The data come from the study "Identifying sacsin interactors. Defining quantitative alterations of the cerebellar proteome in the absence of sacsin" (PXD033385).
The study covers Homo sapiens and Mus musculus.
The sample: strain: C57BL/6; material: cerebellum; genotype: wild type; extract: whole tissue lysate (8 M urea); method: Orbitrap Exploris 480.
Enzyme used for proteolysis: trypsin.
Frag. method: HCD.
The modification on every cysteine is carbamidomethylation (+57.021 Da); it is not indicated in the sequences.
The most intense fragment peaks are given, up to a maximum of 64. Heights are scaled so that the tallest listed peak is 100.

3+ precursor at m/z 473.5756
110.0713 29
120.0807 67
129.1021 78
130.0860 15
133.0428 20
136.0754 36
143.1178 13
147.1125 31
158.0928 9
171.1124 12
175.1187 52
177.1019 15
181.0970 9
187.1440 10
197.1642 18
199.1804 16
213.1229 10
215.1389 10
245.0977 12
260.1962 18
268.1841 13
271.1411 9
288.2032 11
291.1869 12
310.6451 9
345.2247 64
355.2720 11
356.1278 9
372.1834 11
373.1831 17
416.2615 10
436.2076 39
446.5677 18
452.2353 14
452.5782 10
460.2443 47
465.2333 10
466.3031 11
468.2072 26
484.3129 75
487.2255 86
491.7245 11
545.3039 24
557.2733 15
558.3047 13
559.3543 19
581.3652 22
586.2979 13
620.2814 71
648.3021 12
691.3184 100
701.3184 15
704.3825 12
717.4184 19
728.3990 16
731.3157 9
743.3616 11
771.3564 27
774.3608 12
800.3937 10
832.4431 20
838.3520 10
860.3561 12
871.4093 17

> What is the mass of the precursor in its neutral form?
By the relation M = (m/z − 1.00728) × 3, M is 1417.705 Da.

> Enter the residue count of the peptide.
Residues: 12.

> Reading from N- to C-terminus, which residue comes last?
R, arginine.

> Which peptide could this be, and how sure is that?
- KIIEPM[+15.9949]ACDGLR (confidence 99%)

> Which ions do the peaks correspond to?
  133.0428 imm C(cam)
  158.0928 y1-NH3
  175.1187 y1
  288.2032 y2
  291.1869 b5++
  310.6451 y5++
  345.2247 y3
  355.2720 b3
  436.2076 y8-CH4SO++
  466.3031 b4-H2O
  468.2072 y8++
  484.3129 b4
  487.2255 int IEPM[+15.9949]
  581.3652 b5
  620.2814 y5
  691.3184 y6
  728.3990 b6
  774.3608 y7-CH4SO
  838.3520 y7
  871.4093 y8-CH4SO

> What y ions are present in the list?
y1, y2, y3, y5, y6, y7 and y8.

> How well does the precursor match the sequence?
Error -0.6 ppm vs. calculated m/z 473.5759.